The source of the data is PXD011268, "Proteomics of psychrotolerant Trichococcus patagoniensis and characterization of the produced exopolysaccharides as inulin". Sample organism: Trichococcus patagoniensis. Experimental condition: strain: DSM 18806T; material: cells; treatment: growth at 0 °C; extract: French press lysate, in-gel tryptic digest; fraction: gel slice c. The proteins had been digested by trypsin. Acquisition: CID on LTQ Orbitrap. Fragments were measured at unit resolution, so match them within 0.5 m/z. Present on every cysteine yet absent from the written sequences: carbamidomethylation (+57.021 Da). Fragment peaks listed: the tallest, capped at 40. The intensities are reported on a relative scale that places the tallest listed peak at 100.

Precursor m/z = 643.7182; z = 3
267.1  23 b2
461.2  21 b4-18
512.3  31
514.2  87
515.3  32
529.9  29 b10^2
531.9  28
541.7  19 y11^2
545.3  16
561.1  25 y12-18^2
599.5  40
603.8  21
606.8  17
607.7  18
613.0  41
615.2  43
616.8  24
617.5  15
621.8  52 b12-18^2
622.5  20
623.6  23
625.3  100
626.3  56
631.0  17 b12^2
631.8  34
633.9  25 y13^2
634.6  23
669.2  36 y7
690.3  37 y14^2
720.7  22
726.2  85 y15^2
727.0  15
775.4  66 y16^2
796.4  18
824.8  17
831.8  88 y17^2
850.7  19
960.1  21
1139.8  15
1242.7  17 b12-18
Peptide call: EHLVAIKGPLTTPIGGGIR (prob. 0.90)
Modifications: none
Formula: C87H149N25O24
Calculated mass: 1928.1207 Da
Error: +6.2 ppm
Cleavages seen: 8 of 18
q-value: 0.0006
Organism: Trichococcus patagoniensis
Measured neutral mass: 1928.133 Da
Order not shown by the fragments: E1-H2, K7-G8, P9-L10, P13-R19